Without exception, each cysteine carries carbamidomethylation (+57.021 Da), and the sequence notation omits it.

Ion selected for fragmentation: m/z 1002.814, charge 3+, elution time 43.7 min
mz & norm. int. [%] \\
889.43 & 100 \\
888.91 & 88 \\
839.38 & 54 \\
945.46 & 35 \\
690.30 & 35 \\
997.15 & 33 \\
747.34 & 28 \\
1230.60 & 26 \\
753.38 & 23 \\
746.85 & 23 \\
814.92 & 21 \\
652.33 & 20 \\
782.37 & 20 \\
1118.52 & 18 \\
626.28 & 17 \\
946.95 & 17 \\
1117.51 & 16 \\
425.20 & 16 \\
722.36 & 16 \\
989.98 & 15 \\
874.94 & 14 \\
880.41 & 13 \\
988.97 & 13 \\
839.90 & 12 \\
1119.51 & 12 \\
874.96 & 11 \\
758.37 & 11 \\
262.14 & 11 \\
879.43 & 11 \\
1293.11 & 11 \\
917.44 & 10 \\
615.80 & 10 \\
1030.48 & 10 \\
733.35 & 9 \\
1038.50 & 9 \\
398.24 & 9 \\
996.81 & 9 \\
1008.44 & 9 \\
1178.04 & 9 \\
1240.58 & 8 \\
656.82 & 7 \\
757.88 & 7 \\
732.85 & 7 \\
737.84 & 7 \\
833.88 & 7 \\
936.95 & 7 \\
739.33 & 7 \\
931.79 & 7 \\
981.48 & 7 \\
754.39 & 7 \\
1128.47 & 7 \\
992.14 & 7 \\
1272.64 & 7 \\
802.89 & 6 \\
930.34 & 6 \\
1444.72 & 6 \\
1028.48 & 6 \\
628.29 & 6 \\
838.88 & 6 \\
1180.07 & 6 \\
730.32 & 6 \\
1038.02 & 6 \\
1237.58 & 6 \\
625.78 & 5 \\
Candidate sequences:
#1 YFTHTGGMLNQELANVISNYTNIYDK [99%]
Modified residues: none; Molecular formula: C134H200N34O43S; Monoisotopic mass: 3005.4229 Da; Intensity explained: 58%; Bond coverage: 13 of 25; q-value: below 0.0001; Observed mass: 3005.420 Da
Explained peaks:
* 888.91 = b16^2+
* 839.38 = b15^2+
* 945.46 = b17^2+
* 690.30 = b12^2+
* 997.15 = parent-17^3+
* 747.34 = b13^2+ M+1
* 1230.60 = y10
* 753.38 = y6
* 746.85 = b13^2+
* 652.33 = y5
* 782.37 = b14^2+
* 1118.52 = b20-18^2+
* 1117.51 = y9
* 425.20 = y3
* 722.36 = y12^2+
* 880.41 = b16-17^2+
* 988.97 = b18^2+
* 262.14 = y2
* 615.80 = y10^2+
* 1030.48 = y8
* 398.24 = int(LANV)
* 996.81 = parent-18^3+
* 1008.44 = b9
* 1178.04 = b21^2+
* 656.82 = y11-17^2+
* 757.88 = y13^2+
* 737.84 = b13-18^2+
* 936.95 = b17-17^2+
* 625.78 = b11^2+

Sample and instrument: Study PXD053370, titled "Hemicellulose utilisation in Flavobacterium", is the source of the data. The sample derives from Flavobacterium sp. F52. Conditions of this sample: strain: DSM2064 (UW101); material: whole cells; medium: minimal A medium with glucose. For digestion, trypsin was used. Mass spectrometer used: Orbitrap Fusion.